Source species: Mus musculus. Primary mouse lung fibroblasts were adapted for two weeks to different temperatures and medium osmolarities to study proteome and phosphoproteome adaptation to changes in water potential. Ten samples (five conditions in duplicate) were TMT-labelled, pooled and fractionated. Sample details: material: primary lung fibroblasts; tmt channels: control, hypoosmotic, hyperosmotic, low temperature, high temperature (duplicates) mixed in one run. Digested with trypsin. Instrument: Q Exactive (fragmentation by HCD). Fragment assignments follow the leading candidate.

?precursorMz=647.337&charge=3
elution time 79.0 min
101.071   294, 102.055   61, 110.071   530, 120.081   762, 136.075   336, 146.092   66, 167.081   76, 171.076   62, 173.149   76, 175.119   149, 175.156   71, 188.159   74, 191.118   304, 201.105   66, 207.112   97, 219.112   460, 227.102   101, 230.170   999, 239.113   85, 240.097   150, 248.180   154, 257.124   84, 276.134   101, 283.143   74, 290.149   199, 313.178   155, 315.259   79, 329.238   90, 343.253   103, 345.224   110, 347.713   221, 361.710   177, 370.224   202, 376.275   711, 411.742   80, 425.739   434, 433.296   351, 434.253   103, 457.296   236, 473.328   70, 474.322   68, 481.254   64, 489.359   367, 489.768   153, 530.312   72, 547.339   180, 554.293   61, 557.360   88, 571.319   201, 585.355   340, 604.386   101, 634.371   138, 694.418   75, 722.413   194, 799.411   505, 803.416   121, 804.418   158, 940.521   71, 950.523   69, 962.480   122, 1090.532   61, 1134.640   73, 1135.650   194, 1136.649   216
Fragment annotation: 101.071 (immonium Q), 102.055 (immonium E), 110.071 (immonium H), 136.075 (immonium Y), 175.119 (y1), 230.170 (cleaved tag), 329.238 (b1), 345.224 (y3), 361.710 (b4(2+)), 425.739 (b5(2+)), 457.296 (b2), 481.254 (b6-NH3(2+)), 489.768 (b6(2+)), 554.293 (y5-NH3), 557.360 (a3), 571.319 (y5), 585.355 (b3), 694.418 (a4), 722.413 (b4), 799.411 (y7), 962.480 (y8), 1090.532 (y9)
Top candidate: [TMT6plex]-VQQHQQYPMPELGR (99%)
Modifications: a TMT 6/10/11-plex tag on the N-terminus
Explained intensity: 43%
From protein: Granule associated Rac and RHOG effector 1 (Garre1, Q8C5X1)
Precursor neutral mass: 1938.989 Da